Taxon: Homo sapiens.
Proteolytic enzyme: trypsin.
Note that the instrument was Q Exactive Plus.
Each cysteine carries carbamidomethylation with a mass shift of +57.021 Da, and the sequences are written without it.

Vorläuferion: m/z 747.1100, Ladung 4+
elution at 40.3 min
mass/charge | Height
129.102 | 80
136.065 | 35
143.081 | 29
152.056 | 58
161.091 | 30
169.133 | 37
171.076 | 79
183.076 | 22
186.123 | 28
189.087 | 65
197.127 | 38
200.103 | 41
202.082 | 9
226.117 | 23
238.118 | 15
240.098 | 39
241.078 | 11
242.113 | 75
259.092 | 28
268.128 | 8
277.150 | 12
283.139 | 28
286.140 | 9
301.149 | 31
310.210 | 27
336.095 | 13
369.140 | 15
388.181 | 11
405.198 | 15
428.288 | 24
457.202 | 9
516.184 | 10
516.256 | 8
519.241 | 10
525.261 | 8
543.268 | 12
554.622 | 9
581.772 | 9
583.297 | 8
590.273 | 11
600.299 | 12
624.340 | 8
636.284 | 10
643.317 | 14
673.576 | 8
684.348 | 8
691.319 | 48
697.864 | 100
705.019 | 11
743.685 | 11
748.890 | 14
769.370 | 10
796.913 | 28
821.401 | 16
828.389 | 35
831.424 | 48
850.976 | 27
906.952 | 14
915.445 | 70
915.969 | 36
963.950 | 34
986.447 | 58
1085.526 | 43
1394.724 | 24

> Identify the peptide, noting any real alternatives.
#1 STAQQELDGKPAS[Phospho]PTPVIVASHTANKEE 95%

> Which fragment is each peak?
y3+ at 405.198 | y4+ at 519.241 | y5+ at 590.273 | y6+ at 691.319 | y7+ at 828.389 | y9+ at 986.447 | y10+ at 1085.526 | y10++ at 543.268 | y13+ at 1394.724 | y13++ at 697.864 | y15++ at 796.913 | y18+++ at 643.317 | y20+++ at 705.019 | b2+ at 189.087 | b4+ at 388.181 | y2-H2O+ at 259.092 | y16-H3PO4++ at 831.424 | b2-H2O+ at 171.076 | b3-H2O+ at 242.113 | a2+ at 161.091 | PV-CO internal at 169.133 | GK internal at 186.123 | PV internal at 197.127 | AQ internal at 200.103 | TAQ-H2O internal at 283.139 | LDG internal at 286.140 | TAQ internal at 301.149 | PVI internal at 310.210 | PAS[Phospho] internal at 336.095 | AQQE internal at 457.202

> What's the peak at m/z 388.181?
m/z 388.181 is labelled b4+, which refers to the first 4 residues (STAQ), charge 1+.

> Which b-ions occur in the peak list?
b2 and b4.

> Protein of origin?
Coatomer subunit beta' (COPB2, P35606), residues 847 to 874.